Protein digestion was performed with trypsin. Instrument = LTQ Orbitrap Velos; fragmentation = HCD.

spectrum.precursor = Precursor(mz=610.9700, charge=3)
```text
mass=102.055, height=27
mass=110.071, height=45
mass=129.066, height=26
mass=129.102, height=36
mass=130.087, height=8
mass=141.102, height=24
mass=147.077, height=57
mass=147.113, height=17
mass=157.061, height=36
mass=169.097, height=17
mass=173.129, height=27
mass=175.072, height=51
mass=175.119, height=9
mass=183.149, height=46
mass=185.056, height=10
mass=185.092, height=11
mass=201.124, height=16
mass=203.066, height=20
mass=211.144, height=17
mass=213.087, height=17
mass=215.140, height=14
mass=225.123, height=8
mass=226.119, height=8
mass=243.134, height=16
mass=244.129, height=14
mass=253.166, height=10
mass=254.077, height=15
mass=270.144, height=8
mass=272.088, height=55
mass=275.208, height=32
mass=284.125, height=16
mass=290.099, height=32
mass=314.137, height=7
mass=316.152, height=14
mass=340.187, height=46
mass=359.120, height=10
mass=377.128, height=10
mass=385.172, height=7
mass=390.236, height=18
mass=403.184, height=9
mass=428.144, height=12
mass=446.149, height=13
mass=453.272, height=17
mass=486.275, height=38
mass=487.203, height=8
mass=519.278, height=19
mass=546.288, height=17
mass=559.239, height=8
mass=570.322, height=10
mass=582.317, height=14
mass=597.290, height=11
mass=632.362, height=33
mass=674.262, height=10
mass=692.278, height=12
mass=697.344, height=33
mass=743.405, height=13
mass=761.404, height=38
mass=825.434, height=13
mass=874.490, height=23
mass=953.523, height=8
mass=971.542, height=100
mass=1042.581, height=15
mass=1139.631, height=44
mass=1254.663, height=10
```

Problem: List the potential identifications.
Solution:
1) SSDSSIDPAPIELEDKK (secure)

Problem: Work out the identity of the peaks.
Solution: 102.055 [imm(E)] | 129.102 [y1-H2O] | 130.087 [y1-NH3] | 141.102 [int. PA-CO] | 147.077 [a2] | 147.113 [y1] | 157.061 [b2-H2O] | 169.097 [int. PA] | 173.129 [int. SI-CO] | 175.072 [b2] | 183.149 [int. PI-CO] | 185.056 [int. SD-H2O] | 185.092 [int. DP-CO] | 201.124 [int. SI] | 203.066 [int. SD] | 211.144 [int. PI] | 213.087 [int. DP] | 215.140 [int. IE-CO] | 225.123 [int. IE-H2O] | 243.134 [int. IE] | 244.129 [int. DK] | 272.088 [b3-H2O] | 275.208 [y2] | 284.125 [int. DPA] | 290.099 [b3] | 316.152 [int. SID] | 340.187 [int. PIE] | 359.120 [b4-H2O] | 377.128 [b4] | 390.236 [y3] | 403.184 [int. DSSI] | 446.149 [b5-H2O] | 453.272 [int. PIEL] | 486.275 [y8^2] | 487.203 [int. ELED] | 519.278 [y4] | 559.239 [b6-H2O] | 570.322 [y10^2] | 582.317 [int. PIELE] | 632.362 [y5] | 674.262 [b7-H2O] | 692.278 [b7] | 697.344 [int. PIELED] | 761.404 [y6] | 874.490 [y7] | 953.523 [y8-H2O] | 971.542 [y8] | 1042.581 [y9] | 1139.631 [y10] | 1254.663 [y11]

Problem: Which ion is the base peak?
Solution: m/z 971.542 is y8: the last 8 residues (PIELEDKK), charge 1+.

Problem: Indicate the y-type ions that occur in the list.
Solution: y1, y2, y3, y4, y5, y6, y7, y8, y9, y10 and y11.

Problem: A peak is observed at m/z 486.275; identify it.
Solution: The m/z 486.275 peak is y8^2, meaning the last 8 residues (PIELEDKK), charge 2+.

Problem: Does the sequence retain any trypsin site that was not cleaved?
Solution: Yes; the enzyme missed 1, after K16.